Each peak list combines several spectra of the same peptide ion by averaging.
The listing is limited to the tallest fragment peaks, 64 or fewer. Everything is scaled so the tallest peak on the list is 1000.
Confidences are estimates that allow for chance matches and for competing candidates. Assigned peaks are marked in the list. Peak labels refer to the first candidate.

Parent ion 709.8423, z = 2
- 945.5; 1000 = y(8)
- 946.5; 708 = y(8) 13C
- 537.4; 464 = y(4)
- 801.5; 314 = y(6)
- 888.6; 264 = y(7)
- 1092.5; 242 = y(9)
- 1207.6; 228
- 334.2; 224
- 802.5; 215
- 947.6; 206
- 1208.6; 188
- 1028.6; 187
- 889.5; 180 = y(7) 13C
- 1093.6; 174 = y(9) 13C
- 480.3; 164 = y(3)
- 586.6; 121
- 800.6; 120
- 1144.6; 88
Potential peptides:
  VLNM[+15.9949]GSTYGFWK (99%)
Chemical formula: C66H95N15O18S
Theoretical neutral mass: 1417.6700 Da
Explained intensity: 69%
Cleavages seen: 6 of 11
Residues the ladder does not order: V1-N3, T7-Y8, F10-K12

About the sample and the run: The sample comes from Zea mays. Fragmentation type: HCD. Fragment tolerance: 0.5 m/z.